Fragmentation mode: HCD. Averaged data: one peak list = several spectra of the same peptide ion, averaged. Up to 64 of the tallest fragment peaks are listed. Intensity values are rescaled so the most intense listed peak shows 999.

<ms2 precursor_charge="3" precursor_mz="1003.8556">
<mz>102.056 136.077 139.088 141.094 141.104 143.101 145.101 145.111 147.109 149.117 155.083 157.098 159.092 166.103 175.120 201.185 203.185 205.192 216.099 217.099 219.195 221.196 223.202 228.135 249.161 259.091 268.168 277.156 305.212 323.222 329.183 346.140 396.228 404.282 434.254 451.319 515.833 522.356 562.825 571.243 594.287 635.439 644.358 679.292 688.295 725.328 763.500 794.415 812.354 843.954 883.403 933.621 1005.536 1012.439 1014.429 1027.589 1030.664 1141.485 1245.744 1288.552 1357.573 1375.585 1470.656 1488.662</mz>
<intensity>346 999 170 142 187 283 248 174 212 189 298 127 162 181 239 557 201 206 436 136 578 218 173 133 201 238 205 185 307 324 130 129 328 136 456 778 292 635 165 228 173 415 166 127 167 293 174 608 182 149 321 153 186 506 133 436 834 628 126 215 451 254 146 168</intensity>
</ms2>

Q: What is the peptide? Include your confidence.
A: [iTRAQ8plex]-EC[Carbamidomethyl]MSAEEFSLYLNTPGLQLAK[iTRAQ8plex]
Chance of being right: 0.99

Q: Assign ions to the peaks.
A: 102.056 imm(E), 136.077 imm(Y), 155.083 internal-PG, 216.099 internal-NT, 217.099 internal-NT isotope, 228.135 internal-LN, 249.161 internal-LY-CO, 259.091 internal-EE, 268.168 internal-PGL, 277.156 internal-LY, 305.212 tag ion, 329.183 internal-LNT, 396.228 internal-PGLQ, 434.254 b1, 451.319 y1, 515.833 y7^2+, 522.356 y2, 594.287 b2, 635.439 y3, 725.328 b3, 763.500 y4, 812.354 b4, 883.403 b5, 1012.439 b6, 1030.664 y7, 1141.485 b7, 1245.744 y9, 1288.552 b8, 1357.573 b9-H2O, 1375.585 b9, 1470.656 b10-H2O, 1488.662 b10

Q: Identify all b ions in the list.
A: b1, b2, b3, b4, b5, b6, b7, b8, b9 and b10.

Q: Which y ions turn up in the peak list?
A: y1, y2, y3, y4, y7 and y9.